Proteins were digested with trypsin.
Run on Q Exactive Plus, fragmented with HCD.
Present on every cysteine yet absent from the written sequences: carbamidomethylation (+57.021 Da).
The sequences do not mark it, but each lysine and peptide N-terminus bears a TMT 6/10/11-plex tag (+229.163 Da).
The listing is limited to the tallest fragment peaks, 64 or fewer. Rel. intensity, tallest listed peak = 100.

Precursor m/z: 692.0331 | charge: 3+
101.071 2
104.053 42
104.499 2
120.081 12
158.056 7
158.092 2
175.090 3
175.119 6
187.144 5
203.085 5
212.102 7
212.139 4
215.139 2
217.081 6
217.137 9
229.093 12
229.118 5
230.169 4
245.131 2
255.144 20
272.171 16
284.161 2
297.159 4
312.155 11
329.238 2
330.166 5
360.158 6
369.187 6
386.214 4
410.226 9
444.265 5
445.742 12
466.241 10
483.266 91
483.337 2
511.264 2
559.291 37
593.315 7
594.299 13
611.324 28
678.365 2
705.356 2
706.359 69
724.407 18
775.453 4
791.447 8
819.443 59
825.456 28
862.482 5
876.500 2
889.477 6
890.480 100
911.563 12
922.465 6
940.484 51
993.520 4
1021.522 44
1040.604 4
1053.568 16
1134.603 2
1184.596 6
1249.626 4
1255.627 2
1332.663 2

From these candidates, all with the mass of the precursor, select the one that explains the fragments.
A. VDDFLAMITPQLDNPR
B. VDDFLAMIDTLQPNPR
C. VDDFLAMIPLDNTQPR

Candidate B: VDDFLAMIDTLQPNPR.

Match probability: 99%
Annotated peaks: {"Imm-Q": 101.071, "Imm-M": 104.053, "Imm-F": 120.081, "y1-NH3": 158.092, "internal AM-CO": 175.090, "y1": 175.119, "internal TL-CO": 187.144, "internal AM": 203.085, "internal PN": 212.102, "internal TL": 215.139, "internal DT": 217.081, "internal MI-CO": 217.137, "internal ID": 229.118, "cleaved tag": 230.169, "internal MI": 245.131, "y2-NH3": 255.144, "y2": 272.171, "internal IDT-H2O": 312.155, "b1": 329.238, "internal IDT": 330.166, "internal MID": 360.158, "y3-NH3": 369.187, "y3": 386.214, "b2": 444.265, "y4-NH3": 466.241, "y4": 483.266, "b3": 559.291, "y5-NH3": 594.299, "y5": 611.324, "a4": 678.365, "b4": 706.359, "y6": 724.407, "a5": 791.447, "b5": 819.443, "y7": 825.456, "a6": 862.482, "b6": 890.480, "y8-H2O": 922.465, "y8": 940.484, "a7": 993.520, "b7": 1021.522, "y9": 1053.568, "b8": 1134.603, "y10": 1184.596, "b9": 1249.626, "b10-H2O": 1332.663}